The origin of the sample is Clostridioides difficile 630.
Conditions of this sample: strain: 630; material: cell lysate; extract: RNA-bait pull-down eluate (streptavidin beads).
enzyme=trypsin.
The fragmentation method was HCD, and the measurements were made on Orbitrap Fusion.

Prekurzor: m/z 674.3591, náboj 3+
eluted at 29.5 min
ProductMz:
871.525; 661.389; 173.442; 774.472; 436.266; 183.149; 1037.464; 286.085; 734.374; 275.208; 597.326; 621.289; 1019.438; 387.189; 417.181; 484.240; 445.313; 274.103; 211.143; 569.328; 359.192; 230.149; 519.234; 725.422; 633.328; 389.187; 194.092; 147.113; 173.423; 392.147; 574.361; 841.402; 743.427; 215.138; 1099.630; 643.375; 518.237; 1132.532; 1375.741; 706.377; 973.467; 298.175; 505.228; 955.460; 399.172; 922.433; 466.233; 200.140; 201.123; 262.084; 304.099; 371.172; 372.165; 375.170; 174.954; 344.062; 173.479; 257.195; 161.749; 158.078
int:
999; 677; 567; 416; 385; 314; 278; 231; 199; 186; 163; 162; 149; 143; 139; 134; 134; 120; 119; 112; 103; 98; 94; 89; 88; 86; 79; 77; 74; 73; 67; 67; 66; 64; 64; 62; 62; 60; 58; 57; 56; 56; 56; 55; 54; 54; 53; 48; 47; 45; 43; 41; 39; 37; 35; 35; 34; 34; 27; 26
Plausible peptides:
- [Acetyl]-M[Oxidation]NITKFEDLPISEGIKK (very strong)
PTMs: acetylation on the N-terminus and oxidation on M1
Formula: C90H149N21O29S
Theoretical neutral mass: 2020.0551 Da
Precursor error: +0.2 ppm
Cleavages seen: 12 of 16
Taxon: Clostridioides difficile
Precursor neutral mass: 2020.055 Da
Ions assigned: y1 at 147.113, y2 at 275.208, y4 at 445.313, y5 at 574.361, y6 at 661.389, y7 at 774.472, y8 at 871.525, y8++ at 436.266, y10 at 1099.630, y12 at 1375.741, b2 at 304.099, b3 at 417.181, b7 at 922.433, b8 at 1037.464, b8++ at 519.234, y2-H2O at 257.195, y6-H2O at 643.375, y13-H2O++ at 743.427, b2-H2O at 286.085, b3-H2O at 399.172, b8-CH4SO at 973.467, b9-H2O at 1132.532, a3 at 389.187, int(LP-CO) at 183.149, int(IS) at 201.123, int(LP) at 211.143, int(IT) at 215.138, int(TK) at 230.149, int(SEG) at 274.103, int(PIS) at 298.175, int(ISEG) at 387.189, int(FED) at 392.147, int(PISEG) at 484.240, int(FEDL) at 505.228, int(PISEGI) at 597.326